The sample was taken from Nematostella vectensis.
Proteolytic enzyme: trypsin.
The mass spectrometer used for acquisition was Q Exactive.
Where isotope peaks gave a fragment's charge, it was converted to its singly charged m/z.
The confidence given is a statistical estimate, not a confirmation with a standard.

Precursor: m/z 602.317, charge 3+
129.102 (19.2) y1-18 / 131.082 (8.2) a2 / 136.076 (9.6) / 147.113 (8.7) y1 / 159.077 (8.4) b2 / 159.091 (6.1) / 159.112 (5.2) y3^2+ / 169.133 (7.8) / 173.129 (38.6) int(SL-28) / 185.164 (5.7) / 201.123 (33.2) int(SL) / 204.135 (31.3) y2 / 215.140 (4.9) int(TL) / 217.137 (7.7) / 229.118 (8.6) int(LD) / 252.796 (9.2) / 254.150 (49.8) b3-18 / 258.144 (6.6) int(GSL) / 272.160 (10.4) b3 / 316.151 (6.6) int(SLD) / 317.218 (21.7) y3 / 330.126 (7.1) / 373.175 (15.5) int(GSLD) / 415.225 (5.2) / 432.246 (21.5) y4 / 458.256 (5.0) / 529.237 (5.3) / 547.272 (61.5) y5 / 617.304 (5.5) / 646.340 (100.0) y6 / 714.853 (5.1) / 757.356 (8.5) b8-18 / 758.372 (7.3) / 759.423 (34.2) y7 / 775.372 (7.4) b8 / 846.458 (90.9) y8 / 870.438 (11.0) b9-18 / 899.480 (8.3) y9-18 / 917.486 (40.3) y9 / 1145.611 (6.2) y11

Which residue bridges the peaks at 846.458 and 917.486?
The residue mass of alanine (A) is 71.037, which matches the gap of 71.028.

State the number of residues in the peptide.
Length: 18 residues.

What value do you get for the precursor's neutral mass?
By the relation M = (m/z − 1.00728) × 3, M is 1803.929 Da.

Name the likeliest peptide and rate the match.
GTLMGSLDLASLVDDLGK
Assignment confidence: very strong

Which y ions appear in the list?
y1, y2, y3, y4, y5, y6, y7, y8, y9 and y11.

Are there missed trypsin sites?
Missed sites: 0.